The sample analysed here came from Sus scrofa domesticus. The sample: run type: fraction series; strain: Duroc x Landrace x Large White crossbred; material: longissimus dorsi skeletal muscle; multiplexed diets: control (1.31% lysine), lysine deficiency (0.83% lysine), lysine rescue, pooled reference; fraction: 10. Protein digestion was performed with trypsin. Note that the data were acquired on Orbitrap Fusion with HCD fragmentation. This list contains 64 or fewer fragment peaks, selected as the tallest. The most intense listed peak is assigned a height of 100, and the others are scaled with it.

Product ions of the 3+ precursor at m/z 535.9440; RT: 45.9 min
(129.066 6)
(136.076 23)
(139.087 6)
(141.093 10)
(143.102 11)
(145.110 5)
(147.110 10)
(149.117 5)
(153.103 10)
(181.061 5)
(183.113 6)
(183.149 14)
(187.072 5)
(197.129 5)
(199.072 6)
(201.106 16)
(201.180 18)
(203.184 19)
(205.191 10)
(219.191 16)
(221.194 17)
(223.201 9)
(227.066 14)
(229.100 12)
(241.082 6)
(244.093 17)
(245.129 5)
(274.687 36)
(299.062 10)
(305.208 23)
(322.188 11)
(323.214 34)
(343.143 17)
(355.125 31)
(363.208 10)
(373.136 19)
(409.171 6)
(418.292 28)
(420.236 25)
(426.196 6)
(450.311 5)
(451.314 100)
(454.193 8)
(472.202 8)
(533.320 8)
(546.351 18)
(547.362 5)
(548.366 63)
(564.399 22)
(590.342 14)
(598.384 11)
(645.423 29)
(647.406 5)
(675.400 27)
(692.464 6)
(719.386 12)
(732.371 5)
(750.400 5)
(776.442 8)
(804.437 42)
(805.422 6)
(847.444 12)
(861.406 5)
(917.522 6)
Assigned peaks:
- b2-H2O, 227.066
- y2++, 274.687
- y3++, 323.214
- int(PMN), 343.143
- b3-H2O, 355.125
- b3, 373.136
- y1, 451.314
- b4-H2O, 454.193
- b4, 472.202
- y2, 548.366
- y3, 645.423
Proposed peptides:
1) EDQVFPMNPPK(itraq8): confident
Modified residues: an iTRAQ 8-plex tag on K11
Calculated mass: 1604.8175 Da
Error: -4.6 ppm
Measured neutral mass: 1604.810 Da